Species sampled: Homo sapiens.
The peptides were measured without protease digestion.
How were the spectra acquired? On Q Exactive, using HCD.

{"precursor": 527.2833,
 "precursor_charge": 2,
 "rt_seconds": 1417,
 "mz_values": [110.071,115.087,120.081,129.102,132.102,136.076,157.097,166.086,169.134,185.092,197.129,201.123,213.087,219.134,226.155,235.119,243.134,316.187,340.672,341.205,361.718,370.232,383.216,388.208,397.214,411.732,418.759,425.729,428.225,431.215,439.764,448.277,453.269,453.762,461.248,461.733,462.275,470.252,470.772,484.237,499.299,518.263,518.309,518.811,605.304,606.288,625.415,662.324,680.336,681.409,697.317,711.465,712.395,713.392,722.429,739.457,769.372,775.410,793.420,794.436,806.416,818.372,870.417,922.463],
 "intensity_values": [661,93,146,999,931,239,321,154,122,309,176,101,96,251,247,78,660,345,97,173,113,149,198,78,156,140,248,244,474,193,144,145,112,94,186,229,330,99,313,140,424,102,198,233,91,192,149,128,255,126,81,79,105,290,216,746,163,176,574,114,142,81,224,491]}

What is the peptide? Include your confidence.
KPHTESLEL, probability 0.98

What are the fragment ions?
110.07: immonium H; 132.10: y1; 226.16: b2; 243.13: y2-H2O; 340.67: b6++; 388.21: b7-H2O++; 397.21: b7++; 431.22: int. TESL; 461.73: b8++; 662.32: b6-H2O; 680.34: b6; 775.41: b7-H2O; 793.42: b7; 922.46: b8

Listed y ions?
y1.

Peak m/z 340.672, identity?
The ion b6++ accounts for m/z 340.672: the first 6 residues (KPHTES), charge 2+.

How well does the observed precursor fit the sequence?
Compared with the calculated m/z (527.2824), the error amounts to +1.7 ppm.